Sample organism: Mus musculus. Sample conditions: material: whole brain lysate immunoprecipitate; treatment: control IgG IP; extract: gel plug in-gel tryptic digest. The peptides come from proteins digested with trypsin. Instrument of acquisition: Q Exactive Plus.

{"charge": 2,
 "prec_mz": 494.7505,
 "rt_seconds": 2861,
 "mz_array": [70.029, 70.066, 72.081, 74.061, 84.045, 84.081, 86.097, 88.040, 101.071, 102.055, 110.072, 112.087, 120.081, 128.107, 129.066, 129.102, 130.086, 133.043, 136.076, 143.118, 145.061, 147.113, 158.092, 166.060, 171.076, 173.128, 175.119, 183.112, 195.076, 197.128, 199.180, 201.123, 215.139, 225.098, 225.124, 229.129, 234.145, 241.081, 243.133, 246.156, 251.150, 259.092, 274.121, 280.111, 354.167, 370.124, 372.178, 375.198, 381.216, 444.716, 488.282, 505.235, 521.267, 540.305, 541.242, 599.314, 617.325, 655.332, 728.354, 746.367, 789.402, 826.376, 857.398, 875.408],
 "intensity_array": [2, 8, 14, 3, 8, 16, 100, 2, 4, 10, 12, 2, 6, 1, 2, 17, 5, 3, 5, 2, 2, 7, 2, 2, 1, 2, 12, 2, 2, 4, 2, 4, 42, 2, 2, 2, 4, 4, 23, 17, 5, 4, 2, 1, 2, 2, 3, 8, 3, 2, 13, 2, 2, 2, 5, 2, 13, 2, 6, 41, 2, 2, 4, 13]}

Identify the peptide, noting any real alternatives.
  LEEELEAR, high

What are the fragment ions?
{"86.097": "imm(L/I)", "215.139": "a2", "746.367": "y6", "243.133": "b2", "246.156": "y2", "875.408": "y7", "617.325": "y5", "488.282": "y4", "175.119": "y1", "102.055": "imm(E)", "375.198": "y3", "84.045": "imm(E-H2O)", "728.354": "y6-H2O", "857.398": "y7-H2O", "241.081": "internal-EE-H2O", "259.092": "internal-EE", "372.178": "b3", "158.092": "y1-NH3", "599.314": "y5-H2O", "229.129": "y2-NH3", "354.167": "b3-H2O", "112.087": "imm(R-NH3)", "225.124": "b2-H2O"}